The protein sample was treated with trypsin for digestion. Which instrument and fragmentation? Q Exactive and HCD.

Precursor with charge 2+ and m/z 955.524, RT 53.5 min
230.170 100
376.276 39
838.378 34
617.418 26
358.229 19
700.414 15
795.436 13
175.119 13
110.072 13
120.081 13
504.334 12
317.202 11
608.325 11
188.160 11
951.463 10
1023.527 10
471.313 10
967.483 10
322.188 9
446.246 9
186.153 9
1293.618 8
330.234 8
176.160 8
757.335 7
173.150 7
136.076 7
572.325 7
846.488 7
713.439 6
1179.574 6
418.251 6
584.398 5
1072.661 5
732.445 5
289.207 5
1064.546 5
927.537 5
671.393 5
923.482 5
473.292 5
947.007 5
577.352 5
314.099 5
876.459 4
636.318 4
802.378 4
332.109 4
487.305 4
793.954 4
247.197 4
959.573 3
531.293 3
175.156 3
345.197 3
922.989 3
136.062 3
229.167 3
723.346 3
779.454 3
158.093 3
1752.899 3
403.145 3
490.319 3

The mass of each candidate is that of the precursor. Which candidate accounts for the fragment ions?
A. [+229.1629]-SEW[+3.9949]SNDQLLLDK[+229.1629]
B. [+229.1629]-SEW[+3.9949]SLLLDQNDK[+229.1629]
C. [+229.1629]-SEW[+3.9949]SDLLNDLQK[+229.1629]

C. Matched b and y ion counts: 5 for A, 5 for B and 15 for C.

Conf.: high
Annotation: 230.170 (whole tag); 289.207 (a1+); 317.202 (b1+); 376.276 (y1+); 418.251 (a2+); 446.246 (b2+); 487.305 (y2-NH3+); 504.334 (y2+); 608.325 (a3+); 617.418 (y3+); 636.318 (b3+); 723.346 (b4+); 732.445 (y4+); 838.378 (b5+); 846.488 (y5+); 947.007 (parent-NH3++); 951.463 (b6+); 959.573 (y6+); 1064.546 (b7+); 1072.661 (y7+); 1293.618 (b9+)